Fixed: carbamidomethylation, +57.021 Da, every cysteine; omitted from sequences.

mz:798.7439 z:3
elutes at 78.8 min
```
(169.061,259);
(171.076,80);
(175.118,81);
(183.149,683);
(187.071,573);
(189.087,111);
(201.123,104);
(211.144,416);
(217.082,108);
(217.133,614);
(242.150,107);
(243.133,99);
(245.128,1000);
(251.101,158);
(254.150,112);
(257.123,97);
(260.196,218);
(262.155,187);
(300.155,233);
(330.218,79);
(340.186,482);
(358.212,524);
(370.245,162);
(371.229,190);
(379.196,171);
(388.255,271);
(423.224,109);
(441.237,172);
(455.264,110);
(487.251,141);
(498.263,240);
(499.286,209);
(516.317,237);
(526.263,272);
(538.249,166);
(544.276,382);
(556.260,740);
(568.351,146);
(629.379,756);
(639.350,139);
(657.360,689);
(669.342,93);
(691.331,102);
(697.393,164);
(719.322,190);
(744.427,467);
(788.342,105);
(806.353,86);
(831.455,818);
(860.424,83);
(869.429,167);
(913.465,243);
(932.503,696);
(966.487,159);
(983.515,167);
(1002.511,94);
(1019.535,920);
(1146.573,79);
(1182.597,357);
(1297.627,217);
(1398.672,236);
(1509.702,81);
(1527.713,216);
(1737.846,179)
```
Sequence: EGLPFLPIETDYSTSDLQQLK
Probability correct: 99%
PTMs: none
Molecular formula: C108H168N24O37
Calculated mass: 2393.2002 Da
Precursor mass error: +4.0 ppm
Share of listed intensity explained: 83%
Cleavages seen: 15 of 20
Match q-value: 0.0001
Taxon: Moorella thermoacetica
Precursor neutral mass: 2393.210 Da
Stretches of unproven order: E1-G2, P4-F5, P7-I8, D16-L17, L20-K21
Fragment matches: 260.20 y2, 388.26 y3, 516.32 y4, 744.43 y6, 831.46 y7, 932.50 y8, 1019.54 y9, 1182.60 y10, 1297.63 y11, 1398.67 y12, 1527.71 y13, 1737.85 y15, 869.43 y15++, 187.07 b2, 300.16 b3, 544.28 b5, 657.36 b6, 370.25 y3-H2O, 371.23 y3-NH3, 499.29 y4-NH3, 1002.51 y9-NH3, 691.33 y12-NH3++, 1509.70 y13-H2O, 860.42 y15-H2O++, 169.06 b2-H2O, 379.20 b4-H2O, 526.26 b5-H2O, 639.35 b6-H2O, 171.08 ST-H2O internal, 183.15 LP-CO internal, 189.09 ST internal, 211.14 LP internal, 217.08 TD internal, 217.13 PF-CO internal, 242.15 LQ internal, 243.13 IE internal, 245.13 PF internal, 251.10 YS internal, 257.12 QQ internal, 340.19 PIE internal, 358.21 LPF internal, 441.24 PIET internal, 455.26 PFLP internal, 556.26 PIETD internal, 568.35 PFLPI internal, 697.39 PFLPIE internal, 719.32 PIETDY internal

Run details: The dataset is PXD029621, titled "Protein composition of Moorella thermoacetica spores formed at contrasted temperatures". Origin (species): Moorella thermoacetica ATCC 39073. Recorded for this sample: strain: ATCC 39073; material: spores; treatment: sporulation at 55 °C; medium: meat liver agar; extract: total spore protein extract. The enzyme used for digestion was trypsin. Precursors were fragmented using HCD; instrument: Exactive Plus.